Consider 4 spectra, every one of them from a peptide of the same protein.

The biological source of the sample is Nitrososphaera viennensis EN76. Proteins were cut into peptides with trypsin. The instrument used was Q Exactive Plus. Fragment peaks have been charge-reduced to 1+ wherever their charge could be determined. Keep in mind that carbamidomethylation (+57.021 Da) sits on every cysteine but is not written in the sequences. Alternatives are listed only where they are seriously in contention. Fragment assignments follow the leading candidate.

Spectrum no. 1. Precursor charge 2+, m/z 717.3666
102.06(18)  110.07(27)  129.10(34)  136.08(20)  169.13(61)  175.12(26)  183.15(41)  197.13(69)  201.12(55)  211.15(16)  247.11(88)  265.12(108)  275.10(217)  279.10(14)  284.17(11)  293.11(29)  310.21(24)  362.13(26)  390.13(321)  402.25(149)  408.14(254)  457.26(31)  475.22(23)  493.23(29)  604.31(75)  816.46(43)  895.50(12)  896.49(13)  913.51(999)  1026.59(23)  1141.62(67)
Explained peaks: y1 = 175.12, y4 = 402.25, y6 = 604.31, y8 = 816.46, y9 = 913.51, y9^2 = 457.26, y10 = 1026.59, y11 = 1141.62, b2 = 293.11, b3 = 408.14, y9-H2O = 895.50, y9-NH3 = 896.49, b2-H2O = 275.10, b3-H2O = 390.13, a1 = 102.06, a2 = 265.12, internal PV-CO = 169.13, internal IP-CO = 183.15, internal PV = 197.13, internal IS = 201.12, internal IP = 211.15, internal YD = 279.10, internal IPV = 310.21, imm. Y = 136.08
Call: EYDIPVISDGGIR
Chance of being right: 99%
Not ruled out: none close

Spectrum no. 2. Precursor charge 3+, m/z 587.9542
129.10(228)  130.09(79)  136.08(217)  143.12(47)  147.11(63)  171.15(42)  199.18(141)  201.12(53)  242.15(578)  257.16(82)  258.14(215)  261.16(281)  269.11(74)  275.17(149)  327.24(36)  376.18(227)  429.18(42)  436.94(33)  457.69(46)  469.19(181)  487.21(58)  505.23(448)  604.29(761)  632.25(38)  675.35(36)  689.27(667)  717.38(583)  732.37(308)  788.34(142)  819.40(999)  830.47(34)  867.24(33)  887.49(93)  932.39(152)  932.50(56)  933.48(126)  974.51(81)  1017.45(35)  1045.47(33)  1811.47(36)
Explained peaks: y1 = 147.11, y3 = 261.16, y4 = 376.18, y5 = 505.23, y6 = 604.29, y7 = 717.38, y8 = 830.47, y9 = 887.49, y10 = 974.51, b2 = 269.11, b4 = 469.19, b5 = 632.25, b6 = 689.27, b7 = 788.34, b9 = 932.39, b10 = 1045.47, y1-H2O = 129.10, y1-NH3 = 130.09, y5-H2O = 487.21, b8-H2O^2 = 429.18, b9-H2O^2 = 457.69, internal SGL = 258.14, imm. Y = 136.08
Call: HMAEYGVSGLLVEDGGK
Chance of being right: 99%
Not ruled out: none close

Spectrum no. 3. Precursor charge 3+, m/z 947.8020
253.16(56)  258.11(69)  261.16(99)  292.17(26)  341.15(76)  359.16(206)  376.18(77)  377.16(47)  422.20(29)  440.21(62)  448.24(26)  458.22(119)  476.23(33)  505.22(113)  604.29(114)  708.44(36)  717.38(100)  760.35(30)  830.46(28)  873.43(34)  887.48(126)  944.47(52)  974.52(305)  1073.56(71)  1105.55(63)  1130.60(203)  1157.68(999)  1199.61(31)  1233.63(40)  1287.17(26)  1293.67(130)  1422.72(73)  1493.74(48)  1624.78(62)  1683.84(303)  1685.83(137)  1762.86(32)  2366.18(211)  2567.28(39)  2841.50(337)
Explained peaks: y3 = 261.16, y4 = 376.18, y5 = 505.22, y6 = 604.29, y7 = 717.38, y8 = 830.46, y9 = 887.48, y10 = 974.52, y12 = 1130.60, y13 = 1293.67, y14 = 1422.72, y15 = 1493.74, y16 = 1624.78, y22 = 2366.18, b4 = 377.16, b5 = 476.23, b23^2 = 1233.63, b3-H2O = 258.11, b4-H2O = 359.16, b5-H2O = 458.22, b11-H2O = 1199.61, a5 = 448.24, internal YK = 292.17
Call: SSTTVAELYKHMAEYGVSGLLVEDGGK
Chance of being right: 99%
Not ruled out: none close

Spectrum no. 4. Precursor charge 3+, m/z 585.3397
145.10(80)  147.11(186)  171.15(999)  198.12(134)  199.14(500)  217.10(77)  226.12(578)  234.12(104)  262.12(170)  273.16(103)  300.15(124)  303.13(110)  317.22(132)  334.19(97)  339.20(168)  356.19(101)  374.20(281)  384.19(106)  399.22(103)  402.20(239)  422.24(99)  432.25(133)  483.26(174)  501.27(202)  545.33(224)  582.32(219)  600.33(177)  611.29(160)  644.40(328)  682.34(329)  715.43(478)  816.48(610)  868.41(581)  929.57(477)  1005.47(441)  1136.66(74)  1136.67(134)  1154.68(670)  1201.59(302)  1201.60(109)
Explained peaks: y1 = 147.11, y3 = 317.22, y4 = 432.25, y5 = 545.33, y6 = 644.40, y7 = 715.43, y8 = 816.48, y9 = 929.57, y11 = 1154.68, b2 = 199.14, b6 = 501.27, b7 = 600.33, y11-H2O = 1136.67, b4-H2O = 339.20, b6-H2O = 483.26, b7-H2O = 582.32, a2 = 171.15, internal PQ-CO = 198.12, internal PQ = 226.12, internal IDA = 300.15, internal TGSG = 303.13, internal AVID = 399.22
Call: VVTGSGVPQLTAVIDAVK
Chance of being right: 99%
Not ruled out: none close

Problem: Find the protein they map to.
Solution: Inosine-5'-monophosphate dehydrogenase (guaB, A0A060HU17).

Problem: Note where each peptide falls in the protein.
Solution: SSTTVAELYKHMAEYGVSGLLVEDGGK (101-127), HMAEYGVSGLLVEDGGK (111-127), VVTGSGVPQLTAVIDAVK (305-322), EYDIPVISDGGIR (326-338).

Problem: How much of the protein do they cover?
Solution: 12% of the protein: 58 of 477 residues.